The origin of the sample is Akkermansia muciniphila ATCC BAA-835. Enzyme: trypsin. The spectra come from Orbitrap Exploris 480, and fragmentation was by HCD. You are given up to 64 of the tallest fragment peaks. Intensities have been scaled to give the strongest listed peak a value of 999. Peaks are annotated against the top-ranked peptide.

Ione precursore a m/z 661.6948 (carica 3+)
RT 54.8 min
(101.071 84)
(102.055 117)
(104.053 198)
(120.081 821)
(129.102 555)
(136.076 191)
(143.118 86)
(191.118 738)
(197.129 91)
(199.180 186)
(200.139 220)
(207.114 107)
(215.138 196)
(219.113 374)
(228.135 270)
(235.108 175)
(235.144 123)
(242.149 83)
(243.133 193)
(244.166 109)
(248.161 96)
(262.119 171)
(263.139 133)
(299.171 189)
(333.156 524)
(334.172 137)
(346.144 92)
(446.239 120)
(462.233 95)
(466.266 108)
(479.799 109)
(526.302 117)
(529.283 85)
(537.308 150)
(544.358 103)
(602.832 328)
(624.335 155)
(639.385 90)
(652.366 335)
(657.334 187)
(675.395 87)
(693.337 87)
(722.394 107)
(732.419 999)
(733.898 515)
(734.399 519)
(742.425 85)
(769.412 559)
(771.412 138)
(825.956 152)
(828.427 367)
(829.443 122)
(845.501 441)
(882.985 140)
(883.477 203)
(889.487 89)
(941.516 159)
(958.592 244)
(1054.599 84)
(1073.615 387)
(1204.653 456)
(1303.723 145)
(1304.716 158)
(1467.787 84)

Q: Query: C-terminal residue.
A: R, arginine.

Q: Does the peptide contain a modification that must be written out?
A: No reportable modification.

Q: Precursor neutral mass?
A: 1982.063 Da; that is (m/z − 1.00728) times 3.

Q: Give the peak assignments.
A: y4 = 544.358; y5 = 675.395; y6 = 732.419; y7 = 845.501; y8 = 958.592; y8++ = 479.799; y9 = 1073.615; y9++ = 537.308; y10 = 1204.653; y10++ = 602.832; y11 = 1303.723; y11++ = 652.366; y12++ = 733.898; y13++ = 769.412; y14++ = 825.956; y15++ = 882.985; b2 = 219.113; b3 = 333.156; b4 = 446.239; a2 = 191.118; int. NL-CO = 200.139; int. AY-CO = 207.114; int. NL = 228.135; int. AY = 235.108; int. YV-CO = 235.144; int. QL = 242.149; int. FN = 262.119; int. YV = 263.139; int. NLA = 299.171; int. VMD = 346.144; int. NLAY = 462.233; Imm-Q = 101.071; Imm-M = 104.053; Imm-F = 120.081; Imm-Y = 136.076; y12++ isotope = 734.399; y11 isotope = 1304.716

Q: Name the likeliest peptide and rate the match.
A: AFNLAYVMDLIGMKQLR
Estimated confidence: fairly high, 90%